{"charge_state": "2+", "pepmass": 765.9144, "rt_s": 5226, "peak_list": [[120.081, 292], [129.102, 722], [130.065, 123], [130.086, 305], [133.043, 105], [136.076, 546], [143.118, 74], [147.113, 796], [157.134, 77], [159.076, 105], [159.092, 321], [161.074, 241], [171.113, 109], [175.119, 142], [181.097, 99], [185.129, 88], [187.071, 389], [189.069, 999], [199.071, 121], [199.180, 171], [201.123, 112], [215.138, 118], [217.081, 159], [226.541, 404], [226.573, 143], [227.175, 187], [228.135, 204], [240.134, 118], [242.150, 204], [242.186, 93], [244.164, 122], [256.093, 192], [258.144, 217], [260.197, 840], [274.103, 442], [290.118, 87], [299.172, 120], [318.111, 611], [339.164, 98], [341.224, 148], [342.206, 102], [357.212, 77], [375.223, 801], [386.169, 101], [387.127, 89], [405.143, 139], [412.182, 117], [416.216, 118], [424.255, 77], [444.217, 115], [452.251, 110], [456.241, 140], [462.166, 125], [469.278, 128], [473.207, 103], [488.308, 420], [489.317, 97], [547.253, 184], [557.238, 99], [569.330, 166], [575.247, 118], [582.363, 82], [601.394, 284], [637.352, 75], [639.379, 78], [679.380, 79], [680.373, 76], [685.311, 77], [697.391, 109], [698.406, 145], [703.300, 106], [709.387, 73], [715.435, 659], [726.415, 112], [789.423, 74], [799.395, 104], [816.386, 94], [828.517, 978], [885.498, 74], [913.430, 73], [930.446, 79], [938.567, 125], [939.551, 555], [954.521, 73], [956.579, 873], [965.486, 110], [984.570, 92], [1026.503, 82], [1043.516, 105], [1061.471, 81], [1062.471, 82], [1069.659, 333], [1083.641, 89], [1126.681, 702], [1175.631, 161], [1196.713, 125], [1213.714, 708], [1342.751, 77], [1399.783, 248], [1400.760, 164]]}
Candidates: {"MGESGLQLNLIDLK": "99%"}
Modifications: none
Formula: C66H115N17O22S
Matched intensity: 71%
Precursor neutral mass: 1529.814 Da
Residues the ladder does not order: none
Peaks accounted for:
129.10 → y1-H2O
130.09 → y1-NH3
143.12 → internal GL-CO
147.11 → y1
159.08 → internal GE-CO
161.07 → a2
171.11 → internal GL
187.07 → internal GE
189.07 → b2
199.07 → internal ES-H2O
199.18 → internal LI-CO
217.08 → internal ES
227.18 → internal LI
228.14 → internal LN
240.13 → internal SGL-H2O
242.15 → internal LQ
242.19 → y2-H2O
256.09 → internal GES-H2O
258.14 → internal SGL
260.20 → y2
274.10 → internal GES
290.12 → a3
299.17 → internal GLQ
318.11 → b3
357.21 → y3-H2O
375.22 → y3
405.14 → b4
462.17 → b5
469.28 → internal LQLN
488.31 → y4
547.25 → a6
557.24 → b6-H2O
575.25 → b6
601.39 → y5
698.41 → y6-NH3
703.30 → b7
715.44 → y6
816.39 → b8
828.52 → y7
938.57 → y8-H2O
939.55 → y8-NH3
956.58 → y8
1043.52 → b10
1069.66 → y9
1126.68 → y10
1213.71 → y11
1342.75 → y12
1399.78 → y13

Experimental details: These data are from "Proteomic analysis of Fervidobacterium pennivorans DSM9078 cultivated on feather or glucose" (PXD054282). The sample analysed here came from Fervidobacterium pennivorans DSM 9078. Sample details: strain: DSM 9078; genome: CP003260. Peptides were produced with trypsin as the protease. Acquisition instrument: Orbitrap Exploris 480.